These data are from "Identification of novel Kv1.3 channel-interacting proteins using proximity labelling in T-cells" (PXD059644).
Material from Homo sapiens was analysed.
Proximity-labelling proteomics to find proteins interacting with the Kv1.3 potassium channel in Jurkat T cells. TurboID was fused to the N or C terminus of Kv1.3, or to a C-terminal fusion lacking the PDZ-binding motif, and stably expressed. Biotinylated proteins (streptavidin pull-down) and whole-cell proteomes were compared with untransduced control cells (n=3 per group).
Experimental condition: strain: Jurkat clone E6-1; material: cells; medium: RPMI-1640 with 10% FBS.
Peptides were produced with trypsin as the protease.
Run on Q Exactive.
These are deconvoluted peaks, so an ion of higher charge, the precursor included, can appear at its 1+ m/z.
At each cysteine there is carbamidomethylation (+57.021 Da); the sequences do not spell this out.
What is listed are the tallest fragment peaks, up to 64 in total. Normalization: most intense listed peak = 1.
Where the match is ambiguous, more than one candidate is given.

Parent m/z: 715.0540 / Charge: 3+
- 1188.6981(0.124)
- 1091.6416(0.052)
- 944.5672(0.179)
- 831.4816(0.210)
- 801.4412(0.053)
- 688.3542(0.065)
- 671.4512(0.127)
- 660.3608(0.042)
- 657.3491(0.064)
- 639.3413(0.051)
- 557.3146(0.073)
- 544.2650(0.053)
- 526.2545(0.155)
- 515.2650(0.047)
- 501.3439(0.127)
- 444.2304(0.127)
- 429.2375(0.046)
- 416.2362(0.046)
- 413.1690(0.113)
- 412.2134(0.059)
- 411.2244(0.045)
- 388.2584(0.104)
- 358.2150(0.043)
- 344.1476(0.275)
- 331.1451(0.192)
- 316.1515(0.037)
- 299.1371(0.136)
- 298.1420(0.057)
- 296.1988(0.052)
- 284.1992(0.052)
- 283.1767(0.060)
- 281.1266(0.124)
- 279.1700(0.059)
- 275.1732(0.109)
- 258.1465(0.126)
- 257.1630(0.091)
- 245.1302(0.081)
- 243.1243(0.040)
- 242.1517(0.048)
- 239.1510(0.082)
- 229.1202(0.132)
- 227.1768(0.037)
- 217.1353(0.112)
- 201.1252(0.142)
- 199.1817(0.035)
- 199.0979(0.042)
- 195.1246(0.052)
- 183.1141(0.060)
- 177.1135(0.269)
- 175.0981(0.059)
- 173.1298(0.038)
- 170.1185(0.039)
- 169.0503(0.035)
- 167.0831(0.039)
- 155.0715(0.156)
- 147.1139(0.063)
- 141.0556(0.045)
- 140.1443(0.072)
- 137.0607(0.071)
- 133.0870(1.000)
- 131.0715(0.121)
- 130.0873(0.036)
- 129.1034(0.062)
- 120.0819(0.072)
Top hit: LDDLSLPSNPFLCGILIQK, 0.99
Mods: only the fixed ones; Theoretical neutral mass: 2142.1395 Da; Share of listed intensity explained: 50%; Protein: Zinc finger FYVE domain-containing protein 16 (ZFYVE16, Q7Z3T8); Species: Homo sapiens; Neutral mass: 2142.140 Da; Order not fixed by the main ion series: L1-D2, L4-S5, P7-N9, G14-I15
Peaks accounted for:
- 1188.6981(0.124) (y10)
- 1091.6416(0.052) (y9)
- 944.5672(0.179) (y8)
- 831.4816(0.210) (y7)
- 801.4412(0.053) (n/a)
- 688.3542(0.065) (PFLCGI internal)
- 671.4512(0.127) (y6)
- 660.3608(0.042) (n/a)
- 657.3491(0.064) (b6)
- 639.3413(0.051) (b6-H2O)
- 557.3146(0.073) (n/a)
- 544.2650(0.053) (b5)
- 526.2545(0.155) (b5-H2O)
- 515.2650(0.047) (n/a)
- 501.3439(0.127) (y4)
- 444.2304(0.127) (LCGI internal)
- 429.2375(0.046) (DLSL internal)
- 416.2362(0.046) (n/a)
- 413.1690(0.113) (n/a)
- 412.2134(0.059) (n/a)
- 411.2244(0.045) (n/a)
- 388.2584(0.104) (y3)
- 358.2150(0.043) (PFL internal)
- 344.1476(0.275) (b3)
- 331.1451(0.192) (LCG internal)
- 316.1515(0.037) (a3)
- 299.1371(0.136) (PSN internal)
- 298.1420(0.057) (n/a)
- 296.1988(0.052) (n/a)
- 284.1992(0.052) (GIL internal)
- 283.1767(0.060) (n/a)
- 281.1266(0.124) (PSN-H2O internal)
- 279.1700(0.059) (n/a)
- 275.1732(0.109) (y2)
- 258.1465(0.126) (y2-NH3)
- 257.1630(0.091) (y2-H2O)
- 245.1302(0.081) (n/a)
- 243.1243(0.040) (n/a)
- 242.1517(0.048) (n/a)
- 239.1510(0.082) (n/a)
- 229.1202(0.132) (b2)
- 227.1768(0.037) (n/a)
- 217.1353(0.112) (n/a)
- 201.1252(0.142) (a2)
- 199.1817(0.035) (n/a)
- 199.0979(0.042) (n/a)
- 195.1246(0.052) (n/a)
- 183.1141(0.060) (n/a)
- 177.1135(0.269) (n/a)
- 175.0981(0.059) (n/a)
- 173.1298(0.038) (n/a)
- 170.1185(0.039) (n/a)
- 169.0503(0.035) (n/a)
- 167.0831(0.039) (n/a)
- 155.0715(0.156) (n/a)
- 147.1139(0.063) (y1)
- 141.0556(0.045) (n/a)
- 140.1443(0.072) (n/a)
- 137.0607(0.071) (n/a)
- 133.0870(1.000) (n/a)
- 131.0715(0.121) (n/a)
- 130.0873(0.036) (y1-NH3)
- 129.1034(0.062) (y1-H2O)
- 120.0819(0.072) (immonium F)